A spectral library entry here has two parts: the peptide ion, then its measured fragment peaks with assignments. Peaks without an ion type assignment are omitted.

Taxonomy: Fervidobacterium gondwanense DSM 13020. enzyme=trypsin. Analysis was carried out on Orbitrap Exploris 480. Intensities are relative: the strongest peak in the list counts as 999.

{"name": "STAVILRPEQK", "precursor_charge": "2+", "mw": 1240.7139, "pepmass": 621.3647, "mz": [242.113, 359.195, 657.367, 770.452, 883.533, 982.612, 1053.642], "intensity": [634, 169, 286, 393, 999, 240, 269], "annotation": ["b3-H2O", "b4", "y5", "y6", "y7", "y8", "y9"]}
Certainty: 99%

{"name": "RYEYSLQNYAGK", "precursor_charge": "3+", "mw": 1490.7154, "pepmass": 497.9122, "mz": [129.102, 136.075, 204.135, 438.238, 449.216, 552.280, 612.276, 663.316, 671.319, 681.302, 699.302, 812.388], "intensity": [389, 999, 355, 245, 384, 228, 289, 325, 278, 305, 392, 308], "annotation": ["y1-H2O", "Imm-Y", "y2", "y4", "b3", "y5", "b4", "y6-NH3", "a5", "b5-H2O", "b5", "b6"]}
Certainty: 99%